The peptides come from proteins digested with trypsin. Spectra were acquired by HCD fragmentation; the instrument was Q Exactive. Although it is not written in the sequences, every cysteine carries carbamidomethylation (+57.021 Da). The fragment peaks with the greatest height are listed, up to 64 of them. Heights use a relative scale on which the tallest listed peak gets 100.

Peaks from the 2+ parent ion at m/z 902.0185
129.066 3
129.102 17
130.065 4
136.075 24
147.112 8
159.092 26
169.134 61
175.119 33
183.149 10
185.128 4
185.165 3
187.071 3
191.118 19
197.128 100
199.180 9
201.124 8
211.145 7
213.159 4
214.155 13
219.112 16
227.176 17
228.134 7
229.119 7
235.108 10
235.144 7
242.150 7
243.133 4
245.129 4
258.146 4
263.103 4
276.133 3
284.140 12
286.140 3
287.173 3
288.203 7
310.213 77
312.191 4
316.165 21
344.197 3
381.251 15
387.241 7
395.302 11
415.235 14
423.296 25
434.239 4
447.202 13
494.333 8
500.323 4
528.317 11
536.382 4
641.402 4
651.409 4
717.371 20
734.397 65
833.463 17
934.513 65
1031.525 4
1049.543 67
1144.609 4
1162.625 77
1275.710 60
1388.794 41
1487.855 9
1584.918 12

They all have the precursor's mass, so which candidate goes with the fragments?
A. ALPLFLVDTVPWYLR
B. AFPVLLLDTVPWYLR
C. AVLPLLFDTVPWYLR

Option B.

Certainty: 0.99
Peak annotations:
imm(Y): 136.075
imm(W): 159.092
int(PV-CO): 169.134
y(1): 175.119
int(VL-CO): 185.165
a(2): 191.118
int(PV): 197.128
int(LL-CO): 199.180
int(TV): 201.124
int(VL): 213.159
b(2): 219.112
int(LL): 227.176
int(LD): 229.119
int(FP): 245.129
int(PW): 284.140
y(2): 288.203
int(PVL): 310.213
b(3): 316.165
int(FPV): 344.197
a(4): 387.241
b(4): 415.235
int(PVLL): 423.296
y(3)-NH3: 434.239
int(PWY): 447.202
a(5): 500.323
b(5): 528.317
int(PVLLL): 536.382
b(6): 641.402
int(PVLLLD): 651.409
y(5)-NH3: 717.371
y(5): 734.397
y(6): 833.463
y(7): 934.513
y(8)-H2O: 1031.525
y(8): 1049.543
y(9)-H2O: 1144.609
y(9): 1162.625
y(10): 1275.710
y(11): 1388.794
y(12): 1487.855
y(13): 1584.918